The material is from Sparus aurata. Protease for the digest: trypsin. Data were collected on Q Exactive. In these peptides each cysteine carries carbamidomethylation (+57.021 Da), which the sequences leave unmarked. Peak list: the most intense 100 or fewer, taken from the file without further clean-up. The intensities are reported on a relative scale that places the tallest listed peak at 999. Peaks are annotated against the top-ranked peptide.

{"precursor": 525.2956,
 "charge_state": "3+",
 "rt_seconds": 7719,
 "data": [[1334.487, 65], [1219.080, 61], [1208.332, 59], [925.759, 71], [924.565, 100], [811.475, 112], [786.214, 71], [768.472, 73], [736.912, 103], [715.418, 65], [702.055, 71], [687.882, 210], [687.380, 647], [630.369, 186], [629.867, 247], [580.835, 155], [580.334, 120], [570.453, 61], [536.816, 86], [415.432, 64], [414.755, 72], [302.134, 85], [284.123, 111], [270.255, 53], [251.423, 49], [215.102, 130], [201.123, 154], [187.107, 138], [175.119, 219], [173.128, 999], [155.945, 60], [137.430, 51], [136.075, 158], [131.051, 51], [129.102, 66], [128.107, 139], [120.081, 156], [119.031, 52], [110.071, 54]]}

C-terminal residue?
R, that is, arginine.

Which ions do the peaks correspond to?
175.119 [y1 +R]; 715.418 [y6]; 414.755 [y7²⁺ +L]; 536.816 [y9²⁺ +MI]; 580.334 [y10²⁺ +S]; 629.867 [y11²⁺ +V]; 687.380 [y12²⁺ +D]; 736.912 [y13²⁺ +V]; 201.123 [b2 +TV]; 811.475 [y7-NH3]; 924.565 [y8-NH3]; 173.128 [a2]; 187.107 [VS internal]; 215.102 [VD internal]; 284.123 [DVS-H2O internal]; 302.134 [DVS internal]; 580.835 [y10²⁺ M+1]; 630.369 [y11²⁺ M+1]; 687.882 [y12²⁺ M+1]

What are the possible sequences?
TVDVSMILAEAIRR
Match confidence: 0.99